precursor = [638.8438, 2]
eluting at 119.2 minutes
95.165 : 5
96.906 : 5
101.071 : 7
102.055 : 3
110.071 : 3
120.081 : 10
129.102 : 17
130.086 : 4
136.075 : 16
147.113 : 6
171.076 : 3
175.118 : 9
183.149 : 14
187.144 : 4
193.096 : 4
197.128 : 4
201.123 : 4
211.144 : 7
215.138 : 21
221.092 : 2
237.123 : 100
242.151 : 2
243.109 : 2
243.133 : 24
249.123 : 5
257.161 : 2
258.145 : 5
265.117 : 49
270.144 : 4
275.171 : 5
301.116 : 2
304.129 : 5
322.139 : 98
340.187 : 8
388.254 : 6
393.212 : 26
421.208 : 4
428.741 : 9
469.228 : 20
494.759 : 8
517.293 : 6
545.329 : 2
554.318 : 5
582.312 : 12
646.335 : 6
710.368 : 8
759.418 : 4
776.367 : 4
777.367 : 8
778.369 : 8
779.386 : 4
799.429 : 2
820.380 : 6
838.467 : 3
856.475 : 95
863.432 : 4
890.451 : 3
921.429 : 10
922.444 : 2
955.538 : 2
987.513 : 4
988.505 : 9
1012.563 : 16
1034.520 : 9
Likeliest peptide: TYGVPLEEIQK, 80%; TYGVPIEEIQK, 15%
Leucine and isoleucine cannot be told apart here.
Observed mass: 1275.673 Da
Annotation (best match):
237.123  a2+
322.139  b3+
856.475  y7+
265.117  b2+
393.212  a4+
243.133  internal LE
215.138  internal LE-CO
469.228  internal PLEE
129.102  y1-H2O+
1012.563  y9+
136.075  Y immonium
183.149  internal PL-CO
582.312  internal PLEEI
428.741  y7++
710.368  internal PLEEIQ
340.187  internal PLE
211.144  internal PL
101.071  Q immonium
517.293  y4+
388.254  y3+
646.335  y5+
147.113  y1+
258.145  y2-NH3+
275.171  y2+
304.129  b3-H2O+
421.208  b4+
193.096  internal YG-CO
759.418  y6+
130.086  y1-NH3+
197.128  internal VP
102.055  E immonium
838.467  y7-H2O+
257.161  y2-H2O+
242.151  internal IQ
221.092  internal YG
955.538  y8+

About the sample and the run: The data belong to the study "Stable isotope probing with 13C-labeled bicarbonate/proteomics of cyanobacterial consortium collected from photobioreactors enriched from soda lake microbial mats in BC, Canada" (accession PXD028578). Sampled organism(s): Phormidium sp. OSCR. Conditions of this sample: material: cell pellet; treatment: 13C-bicarbonate (2% 13C); setting: stirred photobioreactor, 16:8 h light:dark. Digestion: trypsin. Instrument: Q Exactive (fragmentation by HCD).